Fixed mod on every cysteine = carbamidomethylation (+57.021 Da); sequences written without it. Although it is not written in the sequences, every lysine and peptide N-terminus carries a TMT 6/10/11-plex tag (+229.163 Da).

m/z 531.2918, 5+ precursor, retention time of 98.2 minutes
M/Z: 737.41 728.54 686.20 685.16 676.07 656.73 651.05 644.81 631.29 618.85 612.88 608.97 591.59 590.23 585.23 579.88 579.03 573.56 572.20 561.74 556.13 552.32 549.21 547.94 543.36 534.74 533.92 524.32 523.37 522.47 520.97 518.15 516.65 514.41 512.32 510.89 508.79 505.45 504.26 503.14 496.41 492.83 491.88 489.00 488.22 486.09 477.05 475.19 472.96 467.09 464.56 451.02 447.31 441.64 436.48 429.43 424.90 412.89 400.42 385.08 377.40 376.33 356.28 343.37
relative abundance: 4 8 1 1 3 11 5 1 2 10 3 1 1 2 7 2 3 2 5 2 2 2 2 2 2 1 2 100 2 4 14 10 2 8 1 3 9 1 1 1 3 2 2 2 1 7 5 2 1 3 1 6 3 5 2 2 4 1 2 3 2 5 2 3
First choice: GGIDINTCNQNGLNALHLAAK
Confidence: high
Modified residues: only the fixed ones | Molecular formula: C107[13C]8H192N32[15N]2O35S | Precursor mass error: +0.3 ppm | Taxon: Mus musculus | Observed mass: 2651.423 Da | Stretches of unproven order: G1-D4, N6-H17
Marked peaks: 376.33 y1; 447.31 y2; 518.15 y3; 572.20 b4; 618.85 y10++ or y15+++; 631.29 y4; 656.73 y16+++

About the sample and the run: The origin of the sample is Mus musculus. enzyme=trypsin. Ion dissociation was performed by CID. MS2 resolution: low (0.5 m/z tolerance).